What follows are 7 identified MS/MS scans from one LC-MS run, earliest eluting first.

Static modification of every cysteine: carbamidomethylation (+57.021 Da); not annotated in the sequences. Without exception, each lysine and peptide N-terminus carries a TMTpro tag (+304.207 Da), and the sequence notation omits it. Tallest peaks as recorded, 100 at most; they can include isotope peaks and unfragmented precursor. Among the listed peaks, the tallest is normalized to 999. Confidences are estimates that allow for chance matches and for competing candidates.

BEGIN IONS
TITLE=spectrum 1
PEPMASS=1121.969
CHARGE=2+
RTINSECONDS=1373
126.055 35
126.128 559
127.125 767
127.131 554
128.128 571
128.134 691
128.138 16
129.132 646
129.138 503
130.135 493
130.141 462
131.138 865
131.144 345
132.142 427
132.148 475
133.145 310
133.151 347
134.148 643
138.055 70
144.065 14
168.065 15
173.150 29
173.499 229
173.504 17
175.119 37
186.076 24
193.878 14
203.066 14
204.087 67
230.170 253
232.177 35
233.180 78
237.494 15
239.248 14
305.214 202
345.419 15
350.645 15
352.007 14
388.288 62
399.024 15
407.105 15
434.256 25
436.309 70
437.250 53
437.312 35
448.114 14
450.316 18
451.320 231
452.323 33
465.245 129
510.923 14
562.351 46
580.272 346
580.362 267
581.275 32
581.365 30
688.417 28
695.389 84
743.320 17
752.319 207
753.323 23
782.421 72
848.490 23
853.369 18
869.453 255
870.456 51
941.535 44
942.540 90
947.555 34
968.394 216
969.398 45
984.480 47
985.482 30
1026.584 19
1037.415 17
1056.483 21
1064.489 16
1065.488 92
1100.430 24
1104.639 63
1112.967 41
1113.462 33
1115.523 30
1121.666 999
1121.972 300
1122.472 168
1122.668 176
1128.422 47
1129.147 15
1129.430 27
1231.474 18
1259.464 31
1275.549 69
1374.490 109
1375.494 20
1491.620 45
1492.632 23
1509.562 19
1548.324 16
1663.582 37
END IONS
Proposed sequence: CDGDTDCMDSSDEK
Estimated confidence: confident
Modifications: only the fixed ones
Bond coverage: 12 of 13
Measured neutral mass: 2241.923 Da
Marked peaks: 126.13 (reporter ion), 127.13 (reporter ion), 127.13 (reporter ion), 128.13 (reporter ion), 128.13 (reporter ion), 128.14 (reporter ion), 129.13 (reporter ion), 129.14 (reporter ion), 130.14 (reporter ion), 130.14 (reporter ion), 131.14 (reporter ion), 131.14 (reporter ion), 132.14 (reporter ion), 132.15 (reporter ion), 133.15 (reporter ion), 133.15 (reporter ion), 134.15 (reporter ion), 203.07 (internal DS), 305.21 (whole tag), 407.11 (internal DCM), 437.25 (a1), 451.32 (y1), 452.32 (y1 M+1), 465.25 (b1), 562.35 (y2-18), 580.27 (b2), 580.36 (y2), 581.28 (b2 M+1), 581.37 (y2 M+1), 695.39 (y3), 752.32 (b4), 753.32 (b4 M+1), 782.42 (y4), 853.37 (b5), 869.45 (y5), 870.46 (y5 M+1), 968.39 (b6), 969.40 (b6 M+1), 984.48 (y6), 985.48 (y6 M+1), 1100.43 (a7), 1112.97 (prec-18(2+)), 1113.46 (prec-18(2+) M+1), 1115.52 (y7), 1121.97 (prec(2+)), 1122.47 (prec(2+) M+1), 1128.42 (b7), 1129.43 (b7 M+1), 1231.47 (a8), 1259.46 (b8), 1275.55 (y8), 1374.49 (b9), 1375.49 (b9 M+1), 1491.62 (y10), 1492.63 (y10 M+1), 1663.58 (b12)

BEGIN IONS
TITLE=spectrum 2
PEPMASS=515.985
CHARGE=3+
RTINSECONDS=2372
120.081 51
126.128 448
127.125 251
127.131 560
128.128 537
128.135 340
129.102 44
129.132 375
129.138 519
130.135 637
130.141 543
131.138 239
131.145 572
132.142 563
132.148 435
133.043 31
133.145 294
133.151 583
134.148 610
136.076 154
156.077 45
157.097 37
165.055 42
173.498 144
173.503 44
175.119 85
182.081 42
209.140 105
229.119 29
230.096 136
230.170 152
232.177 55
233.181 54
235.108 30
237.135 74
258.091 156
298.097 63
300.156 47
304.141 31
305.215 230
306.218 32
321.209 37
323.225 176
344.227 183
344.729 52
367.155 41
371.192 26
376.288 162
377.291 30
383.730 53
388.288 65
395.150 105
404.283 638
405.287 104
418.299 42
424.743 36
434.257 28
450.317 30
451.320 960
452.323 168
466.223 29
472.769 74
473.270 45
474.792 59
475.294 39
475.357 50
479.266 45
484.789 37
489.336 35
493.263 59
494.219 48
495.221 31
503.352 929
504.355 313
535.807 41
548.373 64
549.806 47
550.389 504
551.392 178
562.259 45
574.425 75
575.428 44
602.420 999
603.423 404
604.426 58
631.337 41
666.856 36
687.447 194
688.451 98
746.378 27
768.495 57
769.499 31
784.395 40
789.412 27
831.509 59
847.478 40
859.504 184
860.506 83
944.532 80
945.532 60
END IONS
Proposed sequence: VVVPCHVK
Estimated confidence: confident
Modifications: only the fixed ones
Bond coverage: 7 of 7
Measured neutral mass: 1544.933 Da
Marked peaks: 126.13 (reporter ion), 127.13 (reporter ion), 127.13 (reporter ion), 128.13 (reporter ion), 128.14 (reporter ion), 129.13 (reporter ion), 129.14 (reporter ion), 130.14 (reporter ion), 130.14 (reporter ion), 131.14 (reporter ion), 131.15 (reporter ion), 132.14 (reporter ion), 132.15 (reporter ion), 133.04 (immonium C(cam)), 133.15 (reporter ion), 133.15 (reporter ion), 134.15 (reporter ion), 209.14 (internal HV-28), 230.10 (internal PC-28), 237.14 (internal HV), 258.09 (internal PC), 298.10 (internal CH), 305.22 (whole tag), 306.22 (whole tag M+1), 344.23 (y3(2+)), 344.73 (y3(2+) M+1), 376.29 (a1), 377.29 (a1 M+1), 395.15 (internal PCH), 404.28 (b1), 405.29 (b1 M+1), 451.32 (y1), 452.32 (y1 M+1), 472.77 (y5(2+)), 473.27 (y5(2+) M+1), 475.36 (a2), 494.22 (internal VPCH), 495.22 (internal VPCH M+1), 503.35 (b2), 504.36 (b2 M+1), 550.39 (y2), 551.39 (y2 M+1), 574.43 (a3), 575.43 (a3 M+1), 602.42 (b3), 603.42 (b3 M+1), 604.43 (b3 M+2), 687.45 (y3), 688.45 (y3 M+1), 831.51 (a5), 847.48 (y4), 859.50 (b5), 860.51 (b5 M+1), 944.53 (y5), 945.53 (y5 M+1)

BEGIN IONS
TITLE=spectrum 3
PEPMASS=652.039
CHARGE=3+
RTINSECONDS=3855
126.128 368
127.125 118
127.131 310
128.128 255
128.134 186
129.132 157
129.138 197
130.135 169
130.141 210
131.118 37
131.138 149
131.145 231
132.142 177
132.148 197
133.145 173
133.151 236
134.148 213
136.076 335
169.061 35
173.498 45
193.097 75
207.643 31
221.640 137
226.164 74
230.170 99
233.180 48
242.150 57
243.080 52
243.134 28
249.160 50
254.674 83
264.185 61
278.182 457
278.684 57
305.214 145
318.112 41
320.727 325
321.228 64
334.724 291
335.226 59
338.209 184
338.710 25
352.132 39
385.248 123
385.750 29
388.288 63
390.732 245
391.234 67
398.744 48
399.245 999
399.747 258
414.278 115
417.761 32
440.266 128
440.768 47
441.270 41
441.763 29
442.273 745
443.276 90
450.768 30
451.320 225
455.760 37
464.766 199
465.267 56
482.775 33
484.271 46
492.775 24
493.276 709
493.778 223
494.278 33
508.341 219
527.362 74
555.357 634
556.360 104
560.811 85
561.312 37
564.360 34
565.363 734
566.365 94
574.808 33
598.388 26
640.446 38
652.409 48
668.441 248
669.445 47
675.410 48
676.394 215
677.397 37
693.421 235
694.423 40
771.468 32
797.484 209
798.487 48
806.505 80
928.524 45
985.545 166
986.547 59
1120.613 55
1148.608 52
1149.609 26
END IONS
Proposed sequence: HLIEMGYLQGGK
Estimated confidence: confident
Modifications: only the fixed ones
Bond coverage: 11 of 11
Measured neutral mass: 1953.095 Da
Marked peaks: 126.13 (reporter ion), 127.13 (reporter ion), 127.13 (reporter ion), 128.13 (reporter ion), 128.13 (reporter ion), 129.13 (reporter ion), 129.14 (reporter ion), 130.14 (reporter ion), 130.14 (reporter ion), 131.14 (reporter ion), 131.15 (reporter ion), 132.14 (reporter ion), 132.15 (reporter ion), 133.15 (reporter ion), 133.15 (reporter ion), 134.15 (reporter ion), 136.08 (immonium Y), 221.64 (b1(2+)), 226.16 (y1(2+)), 242.15 (internal LQ), 243.13 (internal IE), 254.67 (y2(2+)), 278.18 (b2(2+)), 278.68 (b2(2+) M+1), 305.21 (whole tag), 318.11 (internal EMG), 334.72 (b3(2+)), 335.23 (b3(2+) M+1), 352.13 (internal MGY), 399.25 (b4(2+)), 399.75 (b4(2+) M+1), 414.28 (a1), 442.27 (b1), 443.28 (b1 M+1), 451.32 (y1), 455.76 (b5-18(2+)), 464.77 (b5(2+)), 465.27 (b5(2+) M+1), 484.27 (b6-18(2+)), 493.28 (b6(2+)), 493.78 (b6(2+) M+1), 494.28 (b6(2+) M+2), 508.34 (y2), 527.36 (a2), 555.36 (b2), 556.36 (b2 M+1), 565.36 (y3), 566.37 (y3 M+1), 574.81 (b7(2+)), 640.45 (a3), 668.44 (b3), 669.45 (b3 M+1), 675.41 (y4-18), 676.39 (y4-17), 677.40 (y4-17 M+1), 693.42 (y4), 694.42 (y4 M+1), 797.48 (b4), 798.49 (b4 M+1), 806.51 (y5), 928.52 (b5), 985.55 (b6), 986.55 (b6 M+1), 1120.61 (a7), 1148.61 (b7), 1149.61 (b7 M+1)

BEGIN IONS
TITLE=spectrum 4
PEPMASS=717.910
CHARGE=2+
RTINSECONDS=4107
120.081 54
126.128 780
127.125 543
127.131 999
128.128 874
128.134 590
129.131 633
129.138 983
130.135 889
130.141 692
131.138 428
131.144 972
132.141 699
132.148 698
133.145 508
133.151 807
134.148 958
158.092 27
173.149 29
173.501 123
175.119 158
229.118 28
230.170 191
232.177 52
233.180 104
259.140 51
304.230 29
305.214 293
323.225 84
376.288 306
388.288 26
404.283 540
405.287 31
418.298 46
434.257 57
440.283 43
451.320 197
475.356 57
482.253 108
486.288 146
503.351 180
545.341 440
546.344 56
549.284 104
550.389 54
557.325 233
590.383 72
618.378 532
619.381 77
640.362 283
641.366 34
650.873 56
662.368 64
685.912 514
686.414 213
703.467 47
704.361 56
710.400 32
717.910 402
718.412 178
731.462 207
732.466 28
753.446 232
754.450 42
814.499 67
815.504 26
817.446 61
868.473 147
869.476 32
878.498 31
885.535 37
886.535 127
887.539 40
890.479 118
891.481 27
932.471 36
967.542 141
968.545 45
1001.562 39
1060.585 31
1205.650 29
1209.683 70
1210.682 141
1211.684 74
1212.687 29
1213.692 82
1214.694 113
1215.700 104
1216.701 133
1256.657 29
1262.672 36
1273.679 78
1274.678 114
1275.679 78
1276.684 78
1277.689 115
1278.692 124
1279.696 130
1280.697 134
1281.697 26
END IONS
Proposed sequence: EDLIDLGVTR
Estimated confidence: fairly confident
Modifications: only the fixed ones
Bond coverage: 6 of 9
Measured neutral mass: 1433.805 Da
Marked peaks: 126.13 (reporter ion), 127.13 (reporter ion), 127.13 (reporter ion), 128.13 (reporter ion), 128.13 (reporter ion), 129.13 (reporter ion), 129.14 (reporter ion), 130.14 (reporter ion), 130.14 (reporter ion), 131.14 (reporter ion), 131.14 (reporter ion), 132.14 (reporter ion), 132.15 (reporter ion), 133.15 (reporter ion), 133.15 (reporter ion), 134.15 (reporter ion), 158.09 (y1-17), 175.12 (y1), 259.14 (y2-17), 305.21 (whole tag), 434.26 (b1), 545.34 (y5), 546.34 (y5 M+1), 549.28 (b2), 662.37 (b3), 717.91 (prec(2+)), 718.41 (prec(2+) M+1), 886.54 (y8), 887.54 (y8 M+1), 890.48 (b5), 891.48 (b5 M+1), 1001.56 (y9), 1060.59 (b7)

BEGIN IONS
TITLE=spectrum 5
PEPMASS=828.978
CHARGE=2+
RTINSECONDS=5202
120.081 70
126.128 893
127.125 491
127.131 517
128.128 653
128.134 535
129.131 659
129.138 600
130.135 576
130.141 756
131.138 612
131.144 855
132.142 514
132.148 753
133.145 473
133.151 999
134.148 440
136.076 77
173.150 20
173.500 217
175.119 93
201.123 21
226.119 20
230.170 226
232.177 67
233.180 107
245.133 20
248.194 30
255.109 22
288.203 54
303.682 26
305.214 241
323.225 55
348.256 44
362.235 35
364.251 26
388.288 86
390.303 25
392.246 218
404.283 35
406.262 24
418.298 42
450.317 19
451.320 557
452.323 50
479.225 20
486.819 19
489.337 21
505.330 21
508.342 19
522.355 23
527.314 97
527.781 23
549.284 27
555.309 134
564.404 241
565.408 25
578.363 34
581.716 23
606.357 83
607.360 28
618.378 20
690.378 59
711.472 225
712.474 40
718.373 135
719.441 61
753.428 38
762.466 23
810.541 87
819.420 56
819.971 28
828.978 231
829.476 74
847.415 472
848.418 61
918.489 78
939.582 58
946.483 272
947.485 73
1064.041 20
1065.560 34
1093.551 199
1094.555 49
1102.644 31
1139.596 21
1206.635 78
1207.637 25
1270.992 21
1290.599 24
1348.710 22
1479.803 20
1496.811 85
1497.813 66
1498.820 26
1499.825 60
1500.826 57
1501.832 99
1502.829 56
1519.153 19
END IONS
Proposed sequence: SYYEVFLK
Estimated confidence: confident
Modifications: only the fixed ones
Bond coverage: 7 of 7
Measured neutral mass: 1655.941 Da
Marked peaks: 120.08 (immonium F), 126.13 (reporter ion), 127.13 (reporter ion), 127.13 (reporter ion), 128.13 (reporter ion), 128.13 (reporter ion), 129.13 (reporter ion), 129.14 (reporter ion), 130.14 (reporter ion), 130.14 (reporter ion), 131.14 (reporter ion), 131.14 (reporter ion), 132.14 (reporter ion), 132.15 (reporter ion), 133.15 (reporter ion), 133.15 (reporter ion), 134.15 (reporter ion), 136.08 (immonium Y), 305.21 (whole tag), 364.25 (a1), 392.25 (b1), 451.32 (y1), 452.32 (y1 M+1), 527.31 (a2), 555.31 (b2), 564.40 (y2), 565.41 (y2 M+1), 690.38 (a3), 711.47 (y3), 712.47 (y3 M+1), 718.37 (b3), 810.54 (y4), 819.42 (a4), 819.97 (prec-18(2+)), 828.98 (prec(2+)), 829.48 (prec(2+) M+1), 847.42 (b4), 848.42 (b4 M+1), 918.49 (a5), 939.58 (y5), 946.48 (b5), 947.49 (b5 M+1), 1065.56 (a6), 1093.55 (b6), 1094.56 (b6 M+1), 1102.64 (y6), 1206.64 (b7), 1207.64 (b7 M+1)

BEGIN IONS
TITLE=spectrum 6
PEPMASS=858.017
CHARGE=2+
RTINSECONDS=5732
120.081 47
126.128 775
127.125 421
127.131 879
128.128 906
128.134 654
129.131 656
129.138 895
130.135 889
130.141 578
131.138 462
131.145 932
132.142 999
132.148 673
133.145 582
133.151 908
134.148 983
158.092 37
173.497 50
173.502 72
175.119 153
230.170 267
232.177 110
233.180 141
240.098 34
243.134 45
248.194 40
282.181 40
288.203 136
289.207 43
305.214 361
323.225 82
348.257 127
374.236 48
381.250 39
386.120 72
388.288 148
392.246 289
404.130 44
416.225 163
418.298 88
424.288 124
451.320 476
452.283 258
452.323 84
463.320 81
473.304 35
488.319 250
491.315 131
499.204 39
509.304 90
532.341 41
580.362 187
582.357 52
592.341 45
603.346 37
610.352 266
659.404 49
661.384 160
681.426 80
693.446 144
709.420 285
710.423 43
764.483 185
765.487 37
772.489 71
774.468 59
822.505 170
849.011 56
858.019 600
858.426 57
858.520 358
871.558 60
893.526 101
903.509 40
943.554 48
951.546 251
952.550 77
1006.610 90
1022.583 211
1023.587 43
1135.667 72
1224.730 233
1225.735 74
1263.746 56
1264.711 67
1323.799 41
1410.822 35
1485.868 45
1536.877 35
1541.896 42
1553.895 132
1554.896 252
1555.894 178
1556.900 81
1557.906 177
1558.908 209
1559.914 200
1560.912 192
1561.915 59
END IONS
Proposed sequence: FGTVLEALEK
Estimated confidence: confident
Modifications: only the fixed ones
Bond coverage: 9 of 9
Measured neutral mass: 1714.019 Da
Marked peaks: 120.08 (immonium F), 126.13 (reporter ion), 127.13 (reporter ion), 127.13 (reporter ion), 128.13 (reporter ion), 128.13 (reporter ion), 129.13 (reporter ion), 129.14 (reporter ion), 130.14 (reporter ion), 130.14 (reporter ion), 131.14 (reporter ion), 131.15 (reporter ion), 132.14 (reporter ion), 132.15 (reporter ion), 133.15 (reporter ion), 133.15 (reporter ion), 134.15 (reporter ion), 305.21 (whole tag), 424.29 (a1), 451.32 (y1), 452.28 (b1), 452.32 (y1 M+1), 509.30 (b2), 580.36 (y2), 582.36 (a3), 592.34 (b3-18), 610.35 (b3), 681.43 (a4), 693.45 (y3), 709.42 (b4), 710.42 (b4 M+1), 764.48 (y4), 765.49 (y4 M+1), 822.51 (b5), 849.01 (prec-18(2+)), 858.02 (prec(2+)), 858.52 (prec(2+) M+1), 893.53 (y5), 951.55 (b6), 952.55 (b6 M+1), 1006.61 (y6), 1022.58 (b7), 1023.59 (b7 M+1), 1135.67 (b8), 1263.75 (y9), 1264.71 (b9)

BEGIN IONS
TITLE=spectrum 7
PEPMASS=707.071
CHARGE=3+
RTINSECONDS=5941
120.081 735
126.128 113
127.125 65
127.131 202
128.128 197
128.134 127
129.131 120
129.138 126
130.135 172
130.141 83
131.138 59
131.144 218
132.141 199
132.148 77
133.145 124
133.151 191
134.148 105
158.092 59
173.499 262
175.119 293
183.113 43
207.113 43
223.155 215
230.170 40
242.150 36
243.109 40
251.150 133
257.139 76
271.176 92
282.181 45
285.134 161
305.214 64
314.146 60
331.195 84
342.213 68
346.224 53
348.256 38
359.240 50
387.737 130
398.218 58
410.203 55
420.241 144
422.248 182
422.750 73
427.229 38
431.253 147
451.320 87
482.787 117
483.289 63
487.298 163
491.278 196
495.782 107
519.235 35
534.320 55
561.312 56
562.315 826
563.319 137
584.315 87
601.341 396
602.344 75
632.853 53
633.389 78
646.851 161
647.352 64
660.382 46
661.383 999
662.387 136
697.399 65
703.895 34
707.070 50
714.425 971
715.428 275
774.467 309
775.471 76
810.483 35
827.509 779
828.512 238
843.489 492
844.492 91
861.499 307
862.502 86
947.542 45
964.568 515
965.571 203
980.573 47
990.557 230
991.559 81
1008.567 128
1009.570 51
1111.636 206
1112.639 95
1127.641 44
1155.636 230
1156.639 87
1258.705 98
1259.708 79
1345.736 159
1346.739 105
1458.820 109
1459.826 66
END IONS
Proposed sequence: DAAVLSFFHILNGAALR
Estimated confidence: confident
Modifications: only the fixed ones
Bond coverage: 14 of 16
Measured neutral mass: 2118.191 Da
Marked peaks: 120.08 (immonium F), 126.13 (reporter ion), 127.13 (reporter ion), 127.13 (reporter ion), 128.13 (reporter ion), 128.13 (reporter ion), 129.13 (reporter ion), 129.14 (reporter ion), 130.14 (reporter ion), 130.14 (reporter ion), 131.14 (reporter ion), 131.14 (reporter ion), 132.14 (reporter ion), 132.15 (reporter ion), 133.15 (reporter ion), 133.15 (reporter ion), 134.15 (reporter ion), 158.09 (y1-17), 175.12 (y1), 223.16 (internal HI-28), 242.15 (internal AAV), 243.11 (internal NGA), 251.15 (internal HI), 257.14 (internal FH-28), 271.18 (y2-17), 285.13 (internal FH), 305.21 (whole tag), 314.15 (internal NGAA), 342.21 (y3-17), 359.24 (y3), 398.22 (internal FHI), 420.24 (b1), 482.79 (y9(2+)), 483.29 (y9(2+) M+1), 487.30 (y5), 491.28 (b2), 519.24 (internal SFFH), 534.32 (a3), 562.32 (b3), 563.32 (b3 M+1), 584.32 (y6-17), 601.34 (y6), 602.34 (y6 M+1), 633.39 (a4), 646.85 (b9(2+)), 647.35 (b9(2+) M+1), 661.38 (b4), 662.39 (b4 M+1), 697.40 (y7-17), 707.07 (prec(3+)), 714.43 (y7), 715.43 (y7 M+1), 774.47 (b5), 775.47 (b5 M+1), 810.48 (y8-17), 827.51 (y8), 828.51 (y8 M+1), 843.49 (b6-18), 844.49 (b6-18 M+1), 861.50 (b6), 862.50 (b6 M+1), 947.54 (y9-17), 964.57 (y9), 965.57 (y9 M+1), 980.57 (a7), 990.56 (b7-18), 991.56 (b7-18 M+1), 1008.57 (b7), 1009.57 (b7 M+1), 1111.64 (y10), 1112.64 (y10 M+1), 1127.64 (a8), 1155.64 (b8), 1156.64 (b8 M+1), 1258.71 (y11), 1259.71 (y11 M+1), 1345.74 (y12), 1346.74 (y12 M+1), 1458.82 (y13), 1459.83 (y13 M+1)

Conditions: Species: Rattus norvegicus. Sample conditions: material: whole brain. Proteins were digested with trypsin. Mass spectrometer Orbitrap Fusion, fragmentation HCD.